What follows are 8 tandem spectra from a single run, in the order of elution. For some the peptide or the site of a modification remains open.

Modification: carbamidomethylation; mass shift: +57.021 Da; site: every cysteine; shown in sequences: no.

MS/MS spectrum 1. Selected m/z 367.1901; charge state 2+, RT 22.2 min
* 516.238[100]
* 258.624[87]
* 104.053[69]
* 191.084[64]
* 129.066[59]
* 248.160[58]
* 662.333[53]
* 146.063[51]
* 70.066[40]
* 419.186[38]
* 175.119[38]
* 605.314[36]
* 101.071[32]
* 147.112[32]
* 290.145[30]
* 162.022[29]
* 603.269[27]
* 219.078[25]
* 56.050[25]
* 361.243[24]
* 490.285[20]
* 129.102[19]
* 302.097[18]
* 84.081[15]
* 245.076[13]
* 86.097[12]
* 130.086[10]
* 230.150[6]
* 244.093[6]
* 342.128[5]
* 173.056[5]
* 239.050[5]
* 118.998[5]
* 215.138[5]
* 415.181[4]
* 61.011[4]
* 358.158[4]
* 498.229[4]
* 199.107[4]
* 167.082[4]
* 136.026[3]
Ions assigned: no ion series assigned
Top hit: none found

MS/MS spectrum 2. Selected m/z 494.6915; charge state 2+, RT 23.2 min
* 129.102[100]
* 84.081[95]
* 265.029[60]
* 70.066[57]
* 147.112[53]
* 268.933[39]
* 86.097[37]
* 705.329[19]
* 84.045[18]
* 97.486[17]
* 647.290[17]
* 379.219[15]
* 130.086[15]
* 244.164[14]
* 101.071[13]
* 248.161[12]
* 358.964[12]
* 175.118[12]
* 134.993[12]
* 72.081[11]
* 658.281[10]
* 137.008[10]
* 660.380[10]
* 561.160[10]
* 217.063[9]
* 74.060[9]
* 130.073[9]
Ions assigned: no ion series assigned
Top hit: unassigned

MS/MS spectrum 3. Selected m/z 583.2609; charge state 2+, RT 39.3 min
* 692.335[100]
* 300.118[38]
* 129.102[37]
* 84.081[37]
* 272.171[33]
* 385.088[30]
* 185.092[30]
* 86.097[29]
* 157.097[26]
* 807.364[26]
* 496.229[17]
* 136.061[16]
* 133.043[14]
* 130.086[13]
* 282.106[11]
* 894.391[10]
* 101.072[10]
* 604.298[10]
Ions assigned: 692.335 is y6; 807.364 is y7; 894.391 is y8; 496.229 is y9^2; 282.106 is PSD-H2O internal; 300.118 is PSD internal
Top hit: SSPSDPMTTSR
Estimated confidence: 90%
Also possible: none close
Modified residues: none
Monoisotopic mass: 1164.5081 Da
Stretches of unproven order: P6-R11

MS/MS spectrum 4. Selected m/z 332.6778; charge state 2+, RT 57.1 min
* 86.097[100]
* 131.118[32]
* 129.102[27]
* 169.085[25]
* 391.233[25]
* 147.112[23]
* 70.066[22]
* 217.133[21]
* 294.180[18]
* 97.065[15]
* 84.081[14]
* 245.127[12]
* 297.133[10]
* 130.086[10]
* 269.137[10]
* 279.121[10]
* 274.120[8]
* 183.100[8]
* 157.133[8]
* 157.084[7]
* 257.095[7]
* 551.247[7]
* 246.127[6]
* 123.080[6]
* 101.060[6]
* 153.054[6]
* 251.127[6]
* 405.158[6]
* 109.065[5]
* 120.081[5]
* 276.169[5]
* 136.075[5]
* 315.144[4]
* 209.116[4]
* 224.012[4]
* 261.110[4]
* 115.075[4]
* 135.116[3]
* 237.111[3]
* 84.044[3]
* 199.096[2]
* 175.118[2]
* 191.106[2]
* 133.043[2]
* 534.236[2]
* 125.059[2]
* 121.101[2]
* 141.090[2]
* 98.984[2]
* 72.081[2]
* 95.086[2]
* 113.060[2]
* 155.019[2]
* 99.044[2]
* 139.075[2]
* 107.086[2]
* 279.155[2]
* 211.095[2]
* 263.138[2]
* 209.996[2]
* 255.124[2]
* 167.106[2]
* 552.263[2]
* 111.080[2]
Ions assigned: no ion series assigned
Top hit: not identified

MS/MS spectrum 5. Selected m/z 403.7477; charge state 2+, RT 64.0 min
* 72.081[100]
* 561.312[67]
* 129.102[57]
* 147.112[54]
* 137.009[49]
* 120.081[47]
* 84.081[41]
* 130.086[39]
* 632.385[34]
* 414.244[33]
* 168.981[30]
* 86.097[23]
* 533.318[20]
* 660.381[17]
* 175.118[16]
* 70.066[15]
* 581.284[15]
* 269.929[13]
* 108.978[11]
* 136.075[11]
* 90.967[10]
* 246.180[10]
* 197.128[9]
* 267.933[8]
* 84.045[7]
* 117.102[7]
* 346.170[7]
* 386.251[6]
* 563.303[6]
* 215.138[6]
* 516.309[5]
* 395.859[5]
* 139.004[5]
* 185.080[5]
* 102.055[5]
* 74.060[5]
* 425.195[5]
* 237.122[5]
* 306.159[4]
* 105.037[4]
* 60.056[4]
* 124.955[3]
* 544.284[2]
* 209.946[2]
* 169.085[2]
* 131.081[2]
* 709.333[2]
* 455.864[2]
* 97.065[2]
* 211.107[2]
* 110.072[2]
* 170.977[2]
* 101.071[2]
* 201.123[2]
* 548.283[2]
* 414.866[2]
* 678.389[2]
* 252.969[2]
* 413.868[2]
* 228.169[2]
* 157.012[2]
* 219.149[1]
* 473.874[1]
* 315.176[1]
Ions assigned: 147.112 is y1; 246.180 is y2; 315.176 is b3; 414.244 is b4; 561.312 is b5; 660.381 is b6; 129.102 is y1-H2O; 130.086 is y1-NH3; 228.169 is y2-H2O; 544.284 is b5-NH3; 386.251 is a4; 533.318 is a5; 632.385 is a6; 72.081 is V immonium; 84.081 is K-NH3 immonium; 120.081 is F immonium
Top hit: RASVFVK
Estimated confidence: 30%
Also possible: none of these (confidence 70%)

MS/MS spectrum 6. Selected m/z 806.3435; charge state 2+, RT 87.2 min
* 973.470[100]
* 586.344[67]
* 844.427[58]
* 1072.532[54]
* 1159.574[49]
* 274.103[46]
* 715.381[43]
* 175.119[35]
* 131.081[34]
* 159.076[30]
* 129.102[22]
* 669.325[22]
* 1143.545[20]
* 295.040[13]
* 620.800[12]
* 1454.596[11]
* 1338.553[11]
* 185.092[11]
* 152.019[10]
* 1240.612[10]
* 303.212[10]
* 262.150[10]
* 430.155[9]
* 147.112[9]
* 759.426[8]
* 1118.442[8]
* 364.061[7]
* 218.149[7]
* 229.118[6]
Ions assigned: no ion series assigned
Top hit: no peptide assigned

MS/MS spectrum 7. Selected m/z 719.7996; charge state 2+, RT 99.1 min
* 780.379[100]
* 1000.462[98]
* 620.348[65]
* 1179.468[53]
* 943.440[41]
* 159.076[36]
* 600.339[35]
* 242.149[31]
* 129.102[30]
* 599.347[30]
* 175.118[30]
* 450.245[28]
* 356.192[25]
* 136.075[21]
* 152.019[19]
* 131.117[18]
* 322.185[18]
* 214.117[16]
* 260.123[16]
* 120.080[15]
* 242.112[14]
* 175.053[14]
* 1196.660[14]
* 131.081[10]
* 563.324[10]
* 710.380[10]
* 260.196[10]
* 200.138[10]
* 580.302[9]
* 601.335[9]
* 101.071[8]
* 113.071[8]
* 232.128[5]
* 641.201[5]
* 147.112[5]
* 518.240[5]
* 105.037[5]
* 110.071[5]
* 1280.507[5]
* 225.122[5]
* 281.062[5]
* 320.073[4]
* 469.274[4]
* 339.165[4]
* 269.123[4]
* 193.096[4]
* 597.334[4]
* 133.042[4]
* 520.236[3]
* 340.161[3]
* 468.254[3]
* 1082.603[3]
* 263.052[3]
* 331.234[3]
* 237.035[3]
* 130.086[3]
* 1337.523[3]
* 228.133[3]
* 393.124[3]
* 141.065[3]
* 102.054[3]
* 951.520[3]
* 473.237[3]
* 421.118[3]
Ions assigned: no ion series assigned
Top hit: no reliable match

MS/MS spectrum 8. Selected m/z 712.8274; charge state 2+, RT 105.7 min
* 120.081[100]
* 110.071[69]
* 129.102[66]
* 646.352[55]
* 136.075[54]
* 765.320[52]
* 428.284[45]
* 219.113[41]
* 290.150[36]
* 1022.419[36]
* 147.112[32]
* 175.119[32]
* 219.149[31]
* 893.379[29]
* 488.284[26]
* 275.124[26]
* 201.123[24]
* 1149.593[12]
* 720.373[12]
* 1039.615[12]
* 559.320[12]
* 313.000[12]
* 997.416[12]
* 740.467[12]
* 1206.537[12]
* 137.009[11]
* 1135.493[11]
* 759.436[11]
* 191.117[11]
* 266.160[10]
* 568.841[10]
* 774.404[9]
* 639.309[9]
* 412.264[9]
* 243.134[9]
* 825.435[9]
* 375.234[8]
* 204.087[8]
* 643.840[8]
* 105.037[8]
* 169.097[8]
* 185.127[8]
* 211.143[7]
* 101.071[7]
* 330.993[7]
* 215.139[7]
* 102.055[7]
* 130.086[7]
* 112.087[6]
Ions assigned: no ion series assigned
Top hit: unknown

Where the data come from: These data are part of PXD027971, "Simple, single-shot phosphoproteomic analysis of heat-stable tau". The study covers Macaca mulatta and Rattus norvegicus. Sample details: material: dorsolateral prefrontal cortex; time: 28.6 years of age; age group: aged; extract: heat-stable fraction, total lysate (unenriched). Cleaved with trypsin. Spectrometer: Q Exactive.